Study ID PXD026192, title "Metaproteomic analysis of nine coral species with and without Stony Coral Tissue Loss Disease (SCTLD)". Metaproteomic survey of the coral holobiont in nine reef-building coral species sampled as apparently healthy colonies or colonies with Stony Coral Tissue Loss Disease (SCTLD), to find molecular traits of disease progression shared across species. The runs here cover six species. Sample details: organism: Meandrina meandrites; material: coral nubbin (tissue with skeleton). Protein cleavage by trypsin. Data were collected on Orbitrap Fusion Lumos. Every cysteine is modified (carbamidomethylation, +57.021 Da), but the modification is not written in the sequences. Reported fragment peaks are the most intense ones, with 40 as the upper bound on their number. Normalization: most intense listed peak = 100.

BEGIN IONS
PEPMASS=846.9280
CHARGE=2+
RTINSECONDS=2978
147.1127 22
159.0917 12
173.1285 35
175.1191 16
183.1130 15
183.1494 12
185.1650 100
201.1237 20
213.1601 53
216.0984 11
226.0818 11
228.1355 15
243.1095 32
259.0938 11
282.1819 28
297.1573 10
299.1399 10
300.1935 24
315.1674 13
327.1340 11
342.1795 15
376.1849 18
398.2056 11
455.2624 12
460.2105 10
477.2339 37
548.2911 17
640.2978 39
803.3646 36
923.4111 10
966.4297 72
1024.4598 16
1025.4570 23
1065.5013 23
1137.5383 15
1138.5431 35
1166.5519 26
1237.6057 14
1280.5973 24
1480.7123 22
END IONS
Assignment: LVSLNTVYYYTNDK - 99%
Mods: none
Calculated mass: 1691.8407 Da
Mass error: +0.5 ppm
Intensity explained: 72%
Cleavages seen: 11 of 13
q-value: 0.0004
Measured neutral mass: 1691.841 Da
Order taken from the database: L1-V2, N12-D13
Assignments: y1 = 147.1127, y3 = 376.1849, y4 = 477.2339, y5 = 640.2978, y6 = 803.3646, y7 = 966.4297, y8 = 1065.5013, y9 = 1166.5519, y10 = 1280.5973, y12 = 1480.7123, b2 = 213.1601, b3 = 300.1935, y4-NH3 = 460.2105, b3-H2O = 282.1819, a2 = 185.1650, int. SL-CO = 173.1285, int. SL-H2O = 183.1130, int. SL = 201.1237, int. NT = 216.0984, int. LN = 228.1355, int. SLN-H2O = 297.1573, int. YY-CO = 299.1399, int. SLN = 315.1674, int. YY = 327.1340